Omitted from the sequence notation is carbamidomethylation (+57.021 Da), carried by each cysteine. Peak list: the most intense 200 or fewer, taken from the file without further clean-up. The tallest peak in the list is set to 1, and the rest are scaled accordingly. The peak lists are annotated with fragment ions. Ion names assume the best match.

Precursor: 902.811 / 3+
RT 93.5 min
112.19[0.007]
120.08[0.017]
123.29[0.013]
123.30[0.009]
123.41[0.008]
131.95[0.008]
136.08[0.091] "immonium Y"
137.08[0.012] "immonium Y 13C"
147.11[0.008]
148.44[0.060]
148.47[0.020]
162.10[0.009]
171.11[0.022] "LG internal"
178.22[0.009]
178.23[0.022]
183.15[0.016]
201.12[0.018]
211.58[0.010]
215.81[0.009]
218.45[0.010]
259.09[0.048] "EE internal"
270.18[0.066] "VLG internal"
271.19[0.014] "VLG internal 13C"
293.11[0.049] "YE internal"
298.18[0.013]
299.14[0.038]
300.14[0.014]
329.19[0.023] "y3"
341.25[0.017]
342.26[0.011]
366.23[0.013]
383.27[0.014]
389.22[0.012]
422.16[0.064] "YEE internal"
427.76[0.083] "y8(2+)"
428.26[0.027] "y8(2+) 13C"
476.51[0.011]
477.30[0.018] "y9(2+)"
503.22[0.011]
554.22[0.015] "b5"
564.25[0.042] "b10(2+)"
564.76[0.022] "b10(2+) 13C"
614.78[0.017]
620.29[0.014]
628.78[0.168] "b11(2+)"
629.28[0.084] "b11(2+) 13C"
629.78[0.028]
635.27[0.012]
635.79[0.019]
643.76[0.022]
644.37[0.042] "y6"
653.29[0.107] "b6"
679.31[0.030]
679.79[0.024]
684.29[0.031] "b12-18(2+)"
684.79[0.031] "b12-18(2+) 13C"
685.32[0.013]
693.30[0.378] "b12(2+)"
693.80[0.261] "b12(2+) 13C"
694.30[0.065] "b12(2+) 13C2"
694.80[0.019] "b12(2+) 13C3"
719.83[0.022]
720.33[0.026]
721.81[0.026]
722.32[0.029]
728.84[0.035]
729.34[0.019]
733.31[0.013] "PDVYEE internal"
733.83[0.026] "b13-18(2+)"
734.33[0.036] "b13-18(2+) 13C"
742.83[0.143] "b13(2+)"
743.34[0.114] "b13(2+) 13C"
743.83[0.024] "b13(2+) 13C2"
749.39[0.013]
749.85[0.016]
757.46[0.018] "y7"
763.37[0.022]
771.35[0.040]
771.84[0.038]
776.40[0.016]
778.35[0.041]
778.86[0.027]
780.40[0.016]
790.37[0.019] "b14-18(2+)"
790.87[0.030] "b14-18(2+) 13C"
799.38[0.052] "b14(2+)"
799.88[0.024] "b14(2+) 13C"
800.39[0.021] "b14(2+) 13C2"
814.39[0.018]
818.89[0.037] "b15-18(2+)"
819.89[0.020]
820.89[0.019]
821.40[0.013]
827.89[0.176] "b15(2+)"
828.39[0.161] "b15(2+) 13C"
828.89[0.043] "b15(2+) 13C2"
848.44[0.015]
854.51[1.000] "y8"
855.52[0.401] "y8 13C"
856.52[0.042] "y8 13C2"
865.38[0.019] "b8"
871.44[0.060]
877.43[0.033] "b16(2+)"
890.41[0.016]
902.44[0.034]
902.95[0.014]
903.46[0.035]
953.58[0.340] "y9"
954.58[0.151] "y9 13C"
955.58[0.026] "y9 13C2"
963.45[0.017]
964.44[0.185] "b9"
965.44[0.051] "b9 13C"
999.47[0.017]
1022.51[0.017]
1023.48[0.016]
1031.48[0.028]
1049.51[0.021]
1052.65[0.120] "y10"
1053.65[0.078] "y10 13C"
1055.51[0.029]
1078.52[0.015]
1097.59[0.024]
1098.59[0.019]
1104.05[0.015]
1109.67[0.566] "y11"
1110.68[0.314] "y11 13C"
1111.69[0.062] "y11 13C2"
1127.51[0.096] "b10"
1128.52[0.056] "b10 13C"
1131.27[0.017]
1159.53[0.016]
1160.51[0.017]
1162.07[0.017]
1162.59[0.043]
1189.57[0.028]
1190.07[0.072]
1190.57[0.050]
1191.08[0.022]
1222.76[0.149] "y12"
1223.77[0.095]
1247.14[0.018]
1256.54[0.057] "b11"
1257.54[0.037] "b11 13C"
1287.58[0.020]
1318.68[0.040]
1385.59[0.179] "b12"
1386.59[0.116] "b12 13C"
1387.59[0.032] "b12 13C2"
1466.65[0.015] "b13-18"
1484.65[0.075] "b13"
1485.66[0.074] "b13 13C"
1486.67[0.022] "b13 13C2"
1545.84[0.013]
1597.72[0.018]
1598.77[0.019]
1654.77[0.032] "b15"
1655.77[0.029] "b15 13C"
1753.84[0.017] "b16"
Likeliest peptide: DTEAHVPDVYEEVLGVVPITTLGPR, probability 0.99
Bond coverage: 15 of 24; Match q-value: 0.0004; Organism: Mus musculus; Observed mass: 2705.411 Da; Peptide ends: one end was not made by the enzyme; Order not fixed by the main ion series: D1-H5, P7-D8, T20-L22, G23-R25

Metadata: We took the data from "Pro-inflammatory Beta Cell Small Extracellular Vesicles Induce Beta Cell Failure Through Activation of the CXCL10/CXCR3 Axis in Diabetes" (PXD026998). organism=Mus musculus. Conditions of this sample: strain: MIN6; material: small extracellular vesicles from beta cells. The proteins had been digested by trypsin. Setup: Orbitrap Fusion Lumos, HCD.